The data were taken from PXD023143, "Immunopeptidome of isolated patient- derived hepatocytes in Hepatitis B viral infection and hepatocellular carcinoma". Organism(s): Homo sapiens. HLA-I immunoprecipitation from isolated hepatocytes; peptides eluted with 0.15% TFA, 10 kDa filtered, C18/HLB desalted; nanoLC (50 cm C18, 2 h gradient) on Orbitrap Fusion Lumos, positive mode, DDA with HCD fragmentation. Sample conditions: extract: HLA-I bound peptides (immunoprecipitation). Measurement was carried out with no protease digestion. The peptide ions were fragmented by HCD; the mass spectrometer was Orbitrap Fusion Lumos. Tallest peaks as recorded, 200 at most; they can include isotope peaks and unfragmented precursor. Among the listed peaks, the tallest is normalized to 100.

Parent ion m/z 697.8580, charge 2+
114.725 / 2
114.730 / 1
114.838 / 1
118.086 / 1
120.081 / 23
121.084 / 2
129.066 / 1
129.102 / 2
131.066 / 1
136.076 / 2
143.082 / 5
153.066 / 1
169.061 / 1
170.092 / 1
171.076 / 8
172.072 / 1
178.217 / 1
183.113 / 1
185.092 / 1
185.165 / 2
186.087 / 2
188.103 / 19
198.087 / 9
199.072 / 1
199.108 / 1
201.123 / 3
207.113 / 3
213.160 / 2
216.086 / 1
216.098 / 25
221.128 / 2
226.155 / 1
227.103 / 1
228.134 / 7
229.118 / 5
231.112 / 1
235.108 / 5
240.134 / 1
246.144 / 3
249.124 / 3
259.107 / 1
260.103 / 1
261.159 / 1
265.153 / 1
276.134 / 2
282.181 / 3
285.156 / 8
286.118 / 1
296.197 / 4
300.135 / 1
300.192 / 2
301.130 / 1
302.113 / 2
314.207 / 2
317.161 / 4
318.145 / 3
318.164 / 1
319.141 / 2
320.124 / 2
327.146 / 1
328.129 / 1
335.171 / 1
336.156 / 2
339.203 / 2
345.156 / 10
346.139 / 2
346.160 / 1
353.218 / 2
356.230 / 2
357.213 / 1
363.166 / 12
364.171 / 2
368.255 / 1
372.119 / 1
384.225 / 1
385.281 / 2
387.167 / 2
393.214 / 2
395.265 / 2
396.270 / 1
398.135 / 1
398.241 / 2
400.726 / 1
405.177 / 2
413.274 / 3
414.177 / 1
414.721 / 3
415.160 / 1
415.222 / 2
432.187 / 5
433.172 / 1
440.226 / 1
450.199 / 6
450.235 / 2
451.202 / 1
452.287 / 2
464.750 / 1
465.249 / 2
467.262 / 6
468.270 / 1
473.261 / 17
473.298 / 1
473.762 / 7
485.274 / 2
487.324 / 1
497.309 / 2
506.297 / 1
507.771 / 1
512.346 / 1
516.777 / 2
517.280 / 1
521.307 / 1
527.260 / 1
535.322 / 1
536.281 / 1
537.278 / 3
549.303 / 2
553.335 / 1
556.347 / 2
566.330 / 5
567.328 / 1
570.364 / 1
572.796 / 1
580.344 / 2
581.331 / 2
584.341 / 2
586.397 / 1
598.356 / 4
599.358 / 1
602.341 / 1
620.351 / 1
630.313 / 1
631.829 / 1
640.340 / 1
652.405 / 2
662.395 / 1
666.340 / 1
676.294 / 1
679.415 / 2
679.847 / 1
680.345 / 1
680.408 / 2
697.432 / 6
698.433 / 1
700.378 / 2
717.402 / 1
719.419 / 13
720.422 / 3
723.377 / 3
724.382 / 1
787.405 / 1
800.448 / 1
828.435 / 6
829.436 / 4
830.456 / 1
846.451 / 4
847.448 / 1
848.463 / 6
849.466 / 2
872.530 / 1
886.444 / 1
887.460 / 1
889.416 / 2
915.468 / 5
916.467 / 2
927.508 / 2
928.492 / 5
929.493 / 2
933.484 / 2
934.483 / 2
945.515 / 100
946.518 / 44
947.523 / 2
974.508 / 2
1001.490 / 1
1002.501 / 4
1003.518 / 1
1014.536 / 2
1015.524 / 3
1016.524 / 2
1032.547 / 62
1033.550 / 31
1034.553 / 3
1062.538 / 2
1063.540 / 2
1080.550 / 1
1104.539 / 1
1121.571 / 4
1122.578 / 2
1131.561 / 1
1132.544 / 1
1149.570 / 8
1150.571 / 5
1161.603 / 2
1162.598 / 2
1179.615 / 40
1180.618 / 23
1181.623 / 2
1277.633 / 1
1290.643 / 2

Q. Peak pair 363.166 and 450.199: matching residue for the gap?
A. Here the gap is 87.033, a match for serine (S) with its residue mass of 87.032.

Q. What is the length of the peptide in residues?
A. 12 amino acid residues.

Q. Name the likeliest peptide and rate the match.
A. NTFSPEGRLFQV (0.99)

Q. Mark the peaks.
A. 945.52 y(8), 1032.55 y(9), 946.52 y(8) isotope, 1179.62 y(10), 1033.55 y(9) isotope, 216.10 b(2), 120.08 immonium F, 1180.62 y(10) isotope, 188.10 a(2), 473.26 y(8)(2+), 719.42 y(6), 363.17 b(3), 345.16 b(3)-18, 198.09 b(2)-18, 1149.57 b(10), 228.13 y(2)-18, 473.76 y(8)(2+) isotope, 450.20 b(4), 848.46 y(7), 229.12 y(2)-17, 432.19 b(4)-18, 235.11 int(FS), 928.49 y(8)-17, 1150.57 b(10) isotope, 1121.57 a(10), 1002.50 b(9), 720.42 y(6) isotope, 318.15 int(TFS-18), 246.14 y(2), 1034.55 y(9) 2nd isotope, 1015.52 y(9)-17, 207.11 int(FS-28), 249.12 int(TF), 1162.60 y(10)-17, 947.52 y(8) 2nd isotope, 1122.58 a(10) isotope, 927.51 y(8)-18, 889.42 b(8), 221.13 int(TF-28), 346.14 b(3)-17, 1014.54 y(9)-18, 276.13 int(FQ), 974.51 a(9), 1161.60 y(10)-18, 1016.52 y(9)-17 isotope, 516.78 y(9)(2+), 849.47 y(7) isotope, 929.49 y(8)-17 isotope, 393.21 y(3), 1181.62 y(10) 2nd isotope, 336.16 int(TFS), 364.17 b(3) isotope, 121.08 immonium F isotope, 700.38 int(PEGRLF), 335.17 a(3), 433.17 b(4)-17, 451.20 b(4) isotope, 630.31 b(11)-18(2+), 199.07 b(2)-17, 1132.54 b(10)-17, 346.16 b(3)-18 isotope, 118.09 y(1), 199.11 int(PE-28), 440.23 int(PEGR), 506.30 y(4), 662.40 y(5), 227.10 int(PE), 517.28 y(9)(2+) isotope, 1277.63 b(11), 1131.56 b(10)-18, 676.29 b(6), 464.75 y(8)-17(2+), 185.09 int(SP), 231.11 int(TF-18), 507.77 y(9)-18(2+), 631.83 y(11)-18(2+), 830.46 y(7)-18, 261.16 int(LF)

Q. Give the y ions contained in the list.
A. y1, y2, y3, y4, y5, y6, y7, y8, y9 and y10.

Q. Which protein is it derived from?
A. Proteasome subunit alpha type-5 (PSMA5, P28066), residues 13 to 24.

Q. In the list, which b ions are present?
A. b2, b3, b4, b6, b8, b9, b10 and b11.

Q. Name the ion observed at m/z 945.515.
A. m/z 945.515: y(8), the last 8 residues (PEGRLFQV), charge 1+.